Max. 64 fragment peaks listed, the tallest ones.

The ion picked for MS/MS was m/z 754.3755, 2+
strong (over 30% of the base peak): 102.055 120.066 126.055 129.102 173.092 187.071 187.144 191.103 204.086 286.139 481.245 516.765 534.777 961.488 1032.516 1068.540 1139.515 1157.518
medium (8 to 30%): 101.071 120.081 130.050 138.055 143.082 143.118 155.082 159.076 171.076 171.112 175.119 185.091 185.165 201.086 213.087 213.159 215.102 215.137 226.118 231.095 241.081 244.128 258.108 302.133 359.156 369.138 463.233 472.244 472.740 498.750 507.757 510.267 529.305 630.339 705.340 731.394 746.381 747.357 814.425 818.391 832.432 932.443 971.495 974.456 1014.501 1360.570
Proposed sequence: TLKGETTTEAVDAAT
Confidence: 0.99
Formula: C62H106N16O27
Bonds covered: 9 of 14
Source protein: Immunoglobulin G-binding protein G (spg, P06654)
Neutral mass: 1506.736 Da
Specificity: one end was not made by the enzyme
Residues whose order the peaks leave open: T1-L2, K3-E5, V11-A13
Ions assigned:
y1-H2O 102.055
y1 120.066
y2-H2O 173.092
a2 187.144
y2 191.103
b2 215.137
y3-H2O 244.128
int(DAA) 258.108
int(AVD) 286.139
int(TEA) 302.133
y4-H2O 359.156
b9-H2O++ 472.244
b9-NH3++ 472.740
b9++ 481.245
b10-H2O++ 507.757
b10++ 516.765
b5 529.305
b6 630.339
b7 731.394
b8-H2O 814.425
b8 832.432
b9 961.488
b10-H2O 1014.501
b10 1032.516

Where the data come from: In terms of species, the sample is from Homo sapiens. Conditions of this sample: strain: Fujioka; material: cultured cells, crosslinked nuclear lysate; clinical group: acute myeloid leukemia; treatment: IgG isotype control pull-down; extract: RIME immunoprecipitate. Digestion was done with trypsin. Spectra were acquired by HCD fragmentation; the instrument was Q Exactive.